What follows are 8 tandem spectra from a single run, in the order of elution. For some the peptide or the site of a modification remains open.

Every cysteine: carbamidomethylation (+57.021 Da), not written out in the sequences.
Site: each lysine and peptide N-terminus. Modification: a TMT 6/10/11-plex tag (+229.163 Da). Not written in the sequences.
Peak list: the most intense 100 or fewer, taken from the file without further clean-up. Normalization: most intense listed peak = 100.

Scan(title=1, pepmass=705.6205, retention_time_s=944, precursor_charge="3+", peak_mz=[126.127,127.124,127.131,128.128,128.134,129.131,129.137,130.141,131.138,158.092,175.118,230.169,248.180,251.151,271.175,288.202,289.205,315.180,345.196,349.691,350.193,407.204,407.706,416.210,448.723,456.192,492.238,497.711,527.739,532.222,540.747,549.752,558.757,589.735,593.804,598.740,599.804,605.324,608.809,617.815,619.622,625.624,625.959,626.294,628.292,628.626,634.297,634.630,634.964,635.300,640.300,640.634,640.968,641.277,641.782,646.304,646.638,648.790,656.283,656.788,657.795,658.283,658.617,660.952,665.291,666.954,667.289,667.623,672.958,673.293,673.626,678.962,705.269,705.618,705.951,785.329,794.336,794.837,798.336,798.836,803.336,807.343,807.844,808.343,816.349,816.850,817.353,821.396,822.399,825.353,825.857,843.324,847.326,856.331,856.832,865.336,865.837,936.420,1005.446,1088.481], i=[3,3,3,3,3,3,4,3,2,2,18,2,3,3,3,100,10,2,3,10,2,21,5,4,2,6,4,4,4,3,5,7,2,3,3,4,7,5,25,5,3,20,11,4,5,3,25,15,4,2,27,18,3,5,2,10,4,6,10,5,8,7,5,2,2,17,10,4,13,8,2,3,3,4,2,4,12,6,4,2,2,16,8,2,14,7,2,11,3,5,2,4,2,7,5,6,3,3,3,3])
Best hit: DRQS[+79.9663]DTS[+79.9663]DSETTDIR
Certainty: tentative, 60%
Also possible: DRQS[+79.9663]DT[+79.9663]SDSETTDIR (tentative, 40%)
Precursor neutral mass: 2113.840 Da
What each peak is, taking the likeliest candidate: 175.118 y1, 288.202 y2, 605.324 y5, 821.396 y7, 936.420 y8, 345.196 b1, 251.151 b2++, 315.180 b3++, 456.192 b5++, 158.092 y1-NH3, 271.175 y2-NH3, 1005.446 y9-H3PO4, 349.691 b4-H3PO4++, 407.204 b5-H3PO4++, 497.711 b6-H2O++, 598.740 b8-H3PO4++, 865.336 b13-H3PO4++, 672.958 precursor-H3PO4+++, 705.618 precursor+++, 230.169 whole tag, 126.127 reporter ion, 127.124 reporter ion, 127.131 reporter ion, 128.128 reporter ion, 128.134 reporter ion, 129.131 reporter ion, 129.137 reporter ion, 130.141 reporter ion, 131.138 reporter ion, 289.205 y2 13C, 350.193 b4-H3PO4++ 13C, 407.706 b5-H3PO4++ 13C, 673.293 precursor-H3PO4+++ 13C, 673.626 precursor-H3PO4+++ 13C2, 705.951 precursor+++ 13C, 822.399 y7 13C, 865.837 b13-H3PO4++ 13C

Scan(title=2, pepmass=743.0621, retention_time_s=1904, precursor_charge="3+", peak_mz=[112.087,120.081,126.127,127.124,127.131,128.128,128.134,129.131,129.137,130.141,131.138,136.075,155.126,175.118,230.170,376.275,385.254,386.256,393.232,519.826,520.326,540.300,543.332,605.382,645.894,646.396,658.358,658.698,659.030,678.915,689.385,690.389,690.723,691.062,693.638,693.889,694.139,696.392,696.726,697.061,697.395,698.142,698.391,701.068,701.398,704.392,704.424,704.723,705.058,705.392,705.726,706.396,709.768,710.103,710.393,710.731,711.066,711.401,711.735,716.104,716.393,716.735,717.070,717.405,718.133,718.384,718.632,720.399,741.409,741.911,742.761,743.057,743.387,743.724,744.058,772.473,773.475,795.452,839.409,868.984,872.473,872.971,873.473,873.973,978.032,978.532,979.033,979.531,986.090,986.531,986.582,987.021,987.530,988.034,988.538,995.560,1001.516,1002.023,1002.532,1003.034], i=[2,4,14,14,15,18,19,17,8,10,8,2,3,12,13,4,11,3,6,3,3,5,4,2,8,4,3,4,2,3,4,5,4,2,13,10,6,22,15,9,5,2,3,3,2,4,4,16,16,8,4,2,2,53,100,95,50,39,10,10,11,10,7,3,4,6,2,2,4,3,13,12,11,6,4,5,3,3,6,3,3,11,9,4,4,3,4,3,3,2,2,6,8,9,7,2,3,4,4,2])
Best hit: YFPSDKERPPS[+79.9663]PLR
Certainty: good, 90%
Modifications: phosphorylation on S11 | Matched intensity: 59% | Precursor neutral mass: 2226.164 Da
What each peak is: 175.118 y1, 385.254 y3, 393.232 b1, 540.300 b2, 839.409 b5, 741.409 b8++, 645.894 y9-H3PO4++, 795.452 y12-H3PO4++, 868.984 y13-H3PO4++, 872.971 b11-H3PO4++, 978.032 b13-H3PO4++, 710.393 precursor-H3PO4+++, 743.057 precursor+++, 112.087 imm(R-NH3), 120.081 imm(F), 136.075 imm(Y), 230.170 whole tag, 126.127 reporter ion, 127.124 reporter ion, 127.131 reporter ion, 128.128 reporter ion, 128.134 reporter ion, 129.131 reporter ion, 129.137 reporter ion, 130.141 reporter ion, 131.138 reporter ion, 386.256 y3 13C, 646.396 y9-H3PO4++ 13C, 710.731 precursor-H3PO4+++ 13C, 711.066 precursor-H3PO4+++ 13C2, 711.401 precursor-H3PO4+++ 13C3, 741.911 b8++ 13C, 743.387 precursor+++ 13C, 743.724 precursor+++ 13C2, 744.058 precursor+++ 13C3, 873.473 b11-H3PO4++ 13C, 873.973 b11-H3PO4++ 13C2, 978.532 b13-H3PO4++ 13C, 979.033 b13-H3PO4++ 13C2, 979.531 b13-H3PO4++ 13C3

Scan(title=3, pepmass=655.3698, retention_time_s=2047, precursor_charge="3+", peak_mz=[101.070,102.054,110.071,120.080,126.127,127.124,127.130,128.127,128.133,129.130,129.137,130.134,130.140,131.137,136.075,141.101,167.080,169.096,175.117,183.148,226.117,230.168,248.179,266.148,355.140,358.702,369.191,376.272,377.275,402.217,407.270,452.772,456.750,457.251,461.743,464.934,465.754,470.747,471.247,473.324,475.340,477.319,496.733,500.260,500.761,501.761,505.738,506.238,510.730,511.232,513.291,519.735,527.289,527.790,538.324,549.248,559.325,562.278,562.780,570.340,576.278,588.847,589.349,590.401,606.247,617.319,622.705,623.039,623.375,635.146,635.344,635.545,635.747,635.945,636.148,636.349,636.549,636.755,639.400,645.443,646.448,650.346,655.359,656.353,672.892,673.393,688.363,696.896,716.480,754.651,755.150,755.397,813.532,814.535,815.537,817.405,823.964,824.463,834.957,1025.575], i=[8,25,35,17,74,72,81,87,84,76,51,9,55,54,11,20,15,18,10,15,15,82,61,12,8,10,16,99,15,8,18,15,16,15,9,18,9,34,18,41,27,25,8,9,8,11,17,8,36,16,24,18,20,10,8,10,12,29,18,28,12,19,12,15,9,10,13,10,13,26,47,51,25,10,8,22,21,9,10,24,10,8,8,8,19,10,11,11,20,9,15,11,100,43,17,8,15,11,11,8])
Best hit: RNS[+79.9663]FSHIPAGLVK
Certainty: fair, 75%
Also possible: RNSFS[+79.9663]HIPAGLVK (speculative, 20%)
Precursor neutral mass: 1963.088 Da
What each peak is, taking the likeliest candidate: 376.272 y1, 475.340 y2, 645.443 y4, 716.480 y5, 813.532 y6, 407.270 y6++, 519.735 b6++, 576.278 b7++, 358.702 b4-H3PO4++, 402.217 b5-H3PO4++, 470.747 b6-H3PO4++, 510.730 b6-H2O++, 527.289 b7-H3PO4++, 622.705 precursor-H3PO4+++, 655.359 precursor+++, 226.117 int PAG, 110.071 imm(H), 120.080 imm(F), 230.168 whole tag, 126.127 reporter ion, 127.124 reporter ion, 127.130 reporter ion, 128.127 reporter ion, 128.133 reporter ion, 129.130 reporter ion, 129.137 reporter ion, 130.134 reporter ion, 130.140 reporter ion, 131.137 reporter ion, 377.275 y1 13C, 471.247 b6-H3PO4++ 13C, 511.232 b6-H2O++ 13C, 527.790 b7-H3PO4++ 13C, 623.039 precursor-H3PO4+++ 13C, 623.375 precursor-H3PO4+++ 13C2, 646.448 y4 13C, 814.535 y6 13C, 815.537 y6 13C2

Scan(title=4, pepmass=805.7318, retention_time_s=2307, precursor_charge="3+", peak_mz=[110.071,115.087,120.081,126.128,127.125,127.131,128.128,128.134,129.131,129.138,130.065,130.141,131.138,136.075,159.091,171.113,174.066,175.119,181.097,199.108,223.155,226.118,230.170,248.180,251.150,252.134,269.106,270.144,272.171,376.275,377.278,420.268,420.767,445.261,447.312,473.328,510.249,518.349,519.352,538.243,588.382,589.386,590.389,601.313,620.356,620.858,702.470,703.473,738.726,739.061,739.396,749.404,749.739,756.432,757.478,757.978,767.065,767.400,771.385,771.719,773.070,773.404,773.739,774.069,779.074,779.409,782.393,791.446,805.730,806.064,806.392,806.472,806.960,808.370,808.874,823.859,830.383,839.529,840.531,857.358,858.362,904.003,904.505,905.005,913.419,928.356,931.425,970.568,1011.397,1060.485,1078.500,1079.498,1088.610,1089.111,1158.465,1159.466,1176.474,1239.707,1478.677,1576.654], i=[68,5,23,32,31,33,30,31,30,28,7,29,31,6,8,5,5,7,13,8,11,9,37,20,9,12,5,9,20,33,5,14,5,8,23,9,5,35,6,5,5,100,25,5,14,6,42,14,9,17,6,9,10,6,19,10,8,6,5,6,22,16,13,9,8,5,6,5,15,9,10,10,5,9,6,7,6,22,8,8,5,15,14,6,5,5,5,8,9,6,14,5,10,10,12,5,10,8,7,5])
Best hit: SQSS[+79.9663]NDTFPTAMHIAAAK
Certainty: good, 95%
Modifications: phosphorylation on S4 | Matched intensity: 76% | Precursor neutral mass: 2414.174 Da
What each peak is: 376.275 y1, 447.312 y2, 518.349 y3, 589.386 y4, 702.470 y5, 839.529 y6, 420.268 y6++, 970.568 y7, 1239.707 y10, 620.356 y10++, 445.261 b2, 928.356 b6, 1176.474 b8, 1576.654 b12, 857.358 b13++, 601.313 b4-H3PO4, 830.383 b6-H3PO4, 931.425 b7-H3PO4, 1011.397 b7-H2O, 1078.500 b8-H3PO4, 1158.465 b8-H2O, 1478.677 b12-H3PO4, 808.370 b13-H3PO4++, 773.070 precursor-H3PO4+++, 805.730 precursor+++, 171.113 int PT-CO, 181.097 int PT-H2O, 199.108 int PT, 223.155 int HI-CO, 251.150 int HI, 252.134 int PTA-H2O, 269.106 int MH, 270.144 int PTA, 538.243 int PTAMH, 110.071 imm(H), 120.081 imm(F), 230.170 whole tag, 126.128 reporter ion, 127.125 reporter ion, 127.131 reporter ion, 128.128 reporter ion, 128.134 reporter ion, 129.131 reporter ion, 129.138 reporter ion, 130.141 reporter ion, 131.138 reporter ion, 377.278 y1 13C, 420.767 y6++ 13C, 519.352 y3 13C, 590.389 y4 13C, 620.858 y10++ 13C, 703.473 y5 13C, 773.404 precursor-H3PO4+++ 13C, 773.739 precursor-H3PO4+++ 13C2, 774.069 precursor-H3PO4+++ 13C3, 806.064 precursor+++ 13C, 806.392 precursor+++ 13C2, 808.874 b13-H3PO4++ 13C, 840.531 y6 13C, 1079.498 b8-H3PO4 13C, 1159.466 b8-H2O 13C

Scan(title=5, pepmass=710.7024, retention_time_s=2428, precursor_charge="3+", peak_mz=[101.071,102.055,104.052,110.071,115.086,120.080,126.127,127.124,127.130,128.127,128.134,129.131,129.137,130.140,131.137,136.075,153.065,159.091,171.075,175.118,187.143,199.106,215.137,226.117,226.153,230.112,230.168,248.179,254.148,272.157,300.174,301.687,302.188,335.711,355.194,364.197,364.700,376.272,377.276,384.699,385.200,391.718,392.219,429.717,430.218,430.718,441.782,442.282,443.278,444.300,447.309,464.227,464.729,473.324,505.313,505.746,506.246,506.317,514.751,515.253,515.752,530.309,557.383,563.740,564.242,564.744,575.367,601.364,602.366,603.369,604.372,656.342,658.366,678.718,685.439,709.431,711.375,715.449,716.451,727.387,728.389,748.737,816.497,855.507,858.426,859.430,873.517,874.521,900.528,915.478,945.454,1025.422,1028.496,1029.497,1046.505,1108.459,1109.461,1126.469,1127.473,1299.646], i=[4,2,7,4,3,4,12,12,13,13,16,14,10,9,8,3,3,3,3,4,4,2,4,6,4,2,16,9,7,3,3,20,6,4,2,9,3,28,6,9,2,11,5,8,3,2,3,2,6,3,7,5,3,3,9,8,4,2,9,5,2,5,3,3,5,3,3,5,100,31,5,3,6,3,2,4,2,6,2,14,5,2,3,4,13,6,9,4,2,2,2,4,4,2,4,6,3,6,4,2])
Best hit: NVSQS[+79.9663]MSTLGTLPEK
Certainty: firm, 99%
Modifications: phosphorylation on S5 | Matched intensity: 67% | Precursor neutral mass: 2129.085 Da
What each peak is: 376.272 y1, 505.313 y2, 602.366 y3, 301.687 y3++, 715.449 y4, 816.497 y5, 873.517 y6, 443.278 b2, 530.309 b3, 658.366 b4, 855.507 y6-H2O, 727.387 b5-H3PO4, 858.426 b6-H3PO4, 945.454 b7-H3PO4, 1025.422 b7-H2O, 1046.505 b8-H3PO4, 1126.469 b8-H2O, 187.143 int TL-CO, 215.137 int TL, 254.148 int TLG-H2O, 272.157 int TLG, 101.071 imm(Q), 102.055 imm(E), 104.052 imm(M), 230.168 whole tag, 126.127 reporter ion, 127.124 reporter ion, 127.130 reporter ion, 128.127 reporter ion, 128.134 reporter ion, 129.131 reporter ion, 129.137 reporter ion, 130.140 reporter ion, 131.137 reporter ion, 302.188 y3++ 13C, 377.276 y1 13C, 506.317 y2 13C, 603.369 y3 13C, 604.372 y3 13C2, 716.451 y4 13C, 728.389 b5-H3PO4 13C, 859.430 b6-H3PO4 13C, 874.521 y6 13C, 1127.473 b8-H2O 13C

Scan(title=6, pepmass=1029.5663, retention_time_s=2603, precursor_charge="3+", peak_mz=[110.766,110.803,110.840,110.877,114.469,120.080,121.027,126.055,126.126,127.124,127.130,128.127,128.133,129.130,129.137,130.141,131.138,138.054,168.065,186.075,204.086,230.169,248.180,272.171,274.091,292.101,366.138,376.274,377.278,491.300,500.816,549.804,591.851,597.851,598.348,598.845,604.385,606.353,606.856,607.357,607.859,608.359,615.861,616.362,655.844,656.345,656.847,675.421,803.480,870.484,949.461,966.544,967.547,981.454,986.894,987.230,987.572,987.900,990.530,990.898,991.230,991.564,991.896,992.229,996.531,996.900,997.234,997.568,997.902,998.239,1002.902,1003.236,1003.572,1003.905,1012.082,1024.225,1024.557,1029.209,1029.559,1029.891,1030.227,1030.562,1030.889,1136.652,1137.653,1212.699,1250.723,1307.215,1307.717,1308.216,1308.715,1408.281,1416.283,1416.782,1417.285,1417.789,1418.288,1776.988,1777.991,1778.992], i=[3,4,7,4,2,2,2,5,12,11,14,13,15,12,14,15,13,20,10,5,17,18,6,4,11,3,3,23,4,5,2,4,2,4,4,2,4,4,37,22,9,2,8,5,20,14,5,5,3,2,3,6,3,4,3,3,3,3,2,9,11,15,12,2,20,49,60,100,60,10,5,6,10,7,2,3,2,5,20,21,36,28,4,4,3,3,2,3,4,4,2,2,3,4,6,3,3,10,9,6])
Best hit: SS[+79.9663]TKRPDPTLSEIGIYQAIDK
Certainty: good, 90%
Modifications: phosphorylation on S2 | Matched intensity: 71% | Precursor neutral mass: 3085.677 Da
What each peak is: 376.274 y1, 491.300 y2, 604.385 y3, 675.421 y4, 803.480 y5, 966.544 y6, 1136.652 y8, 1776.988 y14, 549.804 b5++, 655.844 b7++, 500.816 b5-H3PO4++, 1212.699 b7-H3PO4, 606.856 b7-H3PO4++, 870.484 b12-H3PO4++, 1012.082 b15-H3PO4++, 1307.215 b20-H3PO4++, 996.900 precursor-H3PO4+++, 1029.559 precursor+++, 230.169 whole tag, 126.126 reporter ion, 127.124 reporter ion, 127.130 reporter ion, 128.127 reporter ion, 128.133 reporter ion, 129.130 reporter ion, 129.137 reporter ion, 130.141 reporter ion, 131.138 reporter ion, 377.278 y1 13C, 607.357 b7-H3PO4++ 13C, 607.859 b7-H3PO4++ 13C2, 608.359 b7-H3PO4++ 13C3, 656.345 b7++ 13C, 656.847 b7++ 13C2, 967.547 y6 13C, 997.234 precursor-H3PO4+++ 13C, 997.568 precursor-H3PO4+++ 13C2, 997.902 precursor-H3PO4+++ 13C3, 1029.891 precursor+++ 13C, 1030.227 precursor+++ 13C2, 1030.562 precursor+++ 13C3, 1137.653 y8 13C, 1307.717 b20-H3PO4++ 13C, 1308.216 b20-H3PO4++ 13C2, 1308.715 b20-H3PO4++ 13C3, 1777.991 y14 13C, 1778.992 y14 13C2

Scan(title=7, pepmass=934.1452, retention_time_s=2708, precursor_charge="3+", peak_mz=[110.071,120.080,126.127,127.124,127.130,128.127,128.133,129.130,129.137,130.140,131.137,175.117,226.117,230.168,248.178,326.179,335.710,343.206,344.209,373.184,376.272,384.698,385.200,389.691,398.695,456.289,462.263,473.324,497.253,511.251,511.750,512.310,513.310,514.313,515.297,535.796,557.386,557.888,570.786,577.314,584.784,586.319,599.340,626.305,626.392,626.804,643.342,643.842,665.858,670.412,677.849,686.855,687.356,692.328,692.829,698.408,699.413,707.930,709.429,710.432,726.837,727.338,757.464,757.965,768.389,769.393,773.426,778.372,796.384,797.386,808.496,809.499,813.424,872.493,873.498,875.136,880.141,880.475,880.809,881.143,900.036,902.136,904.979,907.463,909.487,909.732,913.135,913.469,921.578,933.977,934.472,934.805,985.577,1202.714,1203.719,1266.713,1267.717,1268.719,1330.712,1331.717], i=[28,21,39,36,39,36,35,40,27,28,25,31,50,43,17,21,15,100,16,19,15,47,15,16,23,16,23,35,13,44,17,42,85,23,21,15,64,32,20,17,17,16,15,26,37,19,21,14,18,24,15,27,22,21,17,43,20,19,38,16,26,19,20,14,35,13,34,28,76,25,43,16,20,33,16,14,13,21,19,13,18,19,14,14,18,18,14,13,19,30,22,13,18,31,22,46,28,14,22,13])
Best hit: RGS[+79.9663]SVPQFTNSPTM[+15.9949]IVM[+15.9949]IGLPAR
Certainty: firm, 98%
Modifications: phosphorylation on S3, oxidation on M14 and oxidation on M17 | Matched intensity: 70% | Precursor neutral mass: 2799.414 Da
What each peak is: 175.117 y1, 343.206 y3, 456.289 y4, 513.310 y5, 626.392 y6, 773.426 y7, 872.493 y8, 985.577 y9, 1330.712 y12, 665.858 y12++, 796.384 b5, 398.695 b5++, 511.251 b7++, 584.784 b8++, 692.328 b10++, 326.179 y3-NH3, 709.429 y7-CH4SO, 808.496 y8-CH4SO, 921.578 y9-CH4SO, 1266.713 y12-CH4SO, 512.310 b3-H3PO4, 599.340 b4-H3PO4, 698.408 b5-H3PO4, 778.372 b5-H2O, 389.691 b5-H2O++, 462.263 b7-H3PO4++, 535.796 b8-H3PO4++, 586.319 b9-H3PO4++, 626.305 b9-H2O++, 643.342 b10-H3PO4++, 686.855 b11-H3PO4++, 726.837 b11-H2O++, 768.389 a5, 226.117 int PQ, 373.184 int PQF, 120.080 imm(F), 230.168 whole tag, 126.127 reporter ion, 127.124 reporter ion, 127.130 reporter ion, 128.127 reporter ion, 128.133 reporter ion, 129.130 reporter ion, 129.137 reporter ion, 130.140 reporter ion, 131.137 reporter ion, 344.209 y3 13C, 511.750 b7++ 13C, 514.313 y5 13C, 626.804 b9-H2O++ 13C, 643.842 b10-H3PO4++ 13C, 687.356 b11-H3PO4++ 13C, 692.829 b10++ 13C, 699.413 b5-H3PO4 13C, 710.432 y7-CH4SO 13C, 727.338 b11-H2O++ 13C, 769.393 a5 13C, 797.386 b5 13C, 809.499 y8-CH4SO 13C, 873.498 y8 13C, 1267.717 y12-CH4SO 13C, 1268.719 y12-CH4SO 13C2, 1331.717 y12 13C

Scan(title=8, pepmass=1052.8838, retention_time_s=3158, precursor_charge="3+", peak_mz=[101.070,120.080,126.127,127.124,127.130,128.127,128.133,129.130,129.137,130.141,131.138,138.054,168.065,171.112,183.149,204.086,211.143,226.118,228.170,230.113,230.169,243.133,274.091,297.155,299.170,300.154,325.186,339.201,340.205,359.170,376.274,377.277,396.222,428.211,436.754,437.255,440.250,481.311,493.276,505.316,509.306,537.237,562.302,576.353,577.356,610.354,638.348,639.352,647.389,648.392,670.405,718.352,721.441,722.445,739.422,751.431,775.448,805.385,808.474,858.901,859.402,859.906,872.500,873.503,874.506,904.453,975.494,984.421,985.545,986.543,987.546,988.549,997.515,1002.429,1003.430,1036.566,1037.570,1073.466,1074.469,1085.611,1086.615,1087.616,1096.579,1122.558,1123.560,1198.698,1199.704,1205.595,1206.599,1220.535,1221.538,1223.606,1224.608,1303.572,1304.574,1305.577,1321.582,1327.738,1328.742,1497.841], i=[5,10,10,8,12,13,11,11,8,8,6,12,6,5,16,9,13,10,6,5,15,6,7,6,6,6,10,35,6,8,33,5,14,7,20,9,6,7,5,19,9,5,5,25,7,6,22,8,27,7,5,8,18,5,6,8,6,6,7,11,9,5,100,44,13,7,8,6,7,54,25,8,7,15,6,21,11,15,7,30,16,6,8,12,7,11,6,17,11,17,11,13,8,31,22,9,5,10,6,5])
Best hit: SSGTSS[+79.9663]SVAFTPLQGLEIVNPQAAEK
Certainty: good, 85%
Also possible: SSGTSSS[+79.9663]VAFTPLQGLEIVNPQAAEK (speculative, 5%); SSGTS[+79.9663]SSVAFTPLQGLEIVNPQAAEK (speculative, 5%)
Modifications: phosphorylation on S6 | Matched intensity: 80% | Precursor neutral mass: 3155.630 Da
What each peak is, taking the likeliest candidate: 376.274 y1, 505.316 y2, 576.353 y3, 647.389 y4, 775.448 y5, 872.500 y6, 436.754 y6++, 986.543 y7, 1085.611 y8, 1198.698 y9, 1327.738 y10, 1497.841 y12, 562.302 b4, 1002.429 b8, 1073.466 b9, 1220.535 b10, 1321.582 b11, 718.352 b6-H3PO4, 805.385 b7-H3PO4, 904.453 b8-H3PO4, 984.421 b8-H2O, 975.494 b9-H3PO4, 1122.558 b10-H3PO4, 1223.606 b11-H3PO4, 1303.572 b11-H2O, 171.112 int VA, 183.149 int PL-CO, 211.143 int PL, 226.118 int PQ, 243.133 int LE, 297.155 int PQA, 299.170 int LQG, 300.154 int GLE, 339.201 int PLQ, 396.222 int PLQG, 428.211 int QGLE, 440.250 int TPLQ, 509.306 int PLQGL, 638.348 int PLQGLE, 101.070 imm(Q), 120.080 imm(F), 230.169 whole tag, 126.127 reporter ion, 127.124 reporter ion, 127.130 reporter ion, 128.127 reporter ion, 128.133 reporter ion, 129.130 reporter ion, 129.137 reporter ion, 130.141 reporter ion, 131.138 reporter ion, 340.205 int PLQ 13C, 377.277 y1 13C, 437.255 y6++ 13C, 577.356 y3 13C, 639.352 int PLQGLE 13C, 648.392 y4 13C, 873.503 y6 13C, 874.506 y6 13C2, 987.546 y7 13C, 988.549 y7 13C2, 1003.430 b8 13C, 1074.469 b9 13C, 1086.615 y8 13C, 1087.616 y8 13C2, 1123.560 b10-H3PO4 13C, 1199.704 y9 13C, 1221.538 b10 13C, 1224.608 b11-H3PO4 13C, 1304.574 b11-H2O 13C, 1305.577 b11-H2O 13C2, 1328.742 y10 13C

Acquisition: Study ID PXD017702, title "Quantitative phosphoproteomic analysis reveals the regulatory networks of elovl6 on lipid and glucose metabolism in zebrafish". Organism of origin: Danio rerio. Experimental condition: material: liver; extract: IMAC phosphopeptide enrichment; tmt mix: wild type and elovl6 knockout livers. The protease here was trypsin. For these measurements the instrument was Q Exactive Plus and fragmentation was done by HCD.